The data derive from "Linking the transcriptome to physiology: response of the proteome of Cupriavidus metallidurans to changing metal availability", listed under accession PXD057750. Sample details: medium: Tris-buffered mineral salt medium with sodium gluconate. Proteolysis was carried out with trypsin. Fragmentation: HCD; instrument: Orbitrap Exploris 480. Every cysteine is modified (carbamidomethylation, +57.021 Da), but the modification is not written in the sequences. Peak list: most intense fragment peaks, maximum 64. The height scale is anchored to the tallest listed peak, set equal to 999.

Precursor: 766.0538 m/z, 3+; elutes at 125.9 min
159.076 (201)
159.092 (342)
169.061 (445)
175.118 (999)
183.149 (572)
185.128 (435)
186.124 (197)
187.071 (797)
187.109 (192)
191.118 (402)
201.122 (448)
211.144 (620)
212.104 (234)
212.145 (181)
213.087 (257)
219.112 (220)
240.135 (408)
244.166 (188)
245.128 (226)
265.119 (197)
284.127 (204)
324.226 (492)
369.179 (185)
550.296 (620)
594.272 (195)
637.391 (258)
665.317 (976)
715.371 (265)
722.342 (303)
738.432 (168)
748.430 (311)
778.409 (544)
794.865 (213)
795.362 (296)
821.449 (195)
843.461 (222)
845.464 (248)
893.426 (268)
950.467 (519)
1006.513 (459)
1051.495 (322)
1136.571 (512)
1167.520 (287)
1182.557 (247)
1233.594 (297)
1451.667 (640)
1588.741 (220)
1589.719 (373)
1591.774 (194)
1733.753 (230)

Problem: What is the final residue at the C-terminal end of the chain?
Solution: That is arginine (R).

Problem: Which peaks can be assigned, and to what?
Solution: [(175.118, "y1"), (665.317, "y5"), (187.071, "b2"), (1451.667, "y13"), (550.296, "y4"), (778.409, "y6"), (950.467, "y8"), (324.226, "internal PLL"), (169.061, "b2-H2O"), (795.362, "y14++ isotope"), (893.426, "y7"), (1588.741, "y14"), (219.112, "y3++"), (794.865, "y14++"), (159.076, "a2")]

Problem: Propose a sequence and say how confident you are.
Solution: EGVPLLVHGEVTDGDIDIFDR [secure]

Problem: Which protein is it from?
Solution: Dihydroorotase (pyrC, Q1LRD4), residues 130 to 150.

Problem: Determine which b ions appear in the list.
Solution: b2.

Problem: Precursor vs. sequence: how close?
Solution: Calc. m/z 766.0534, error +0.6 ppm.

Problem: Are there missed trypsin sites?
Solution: It has none.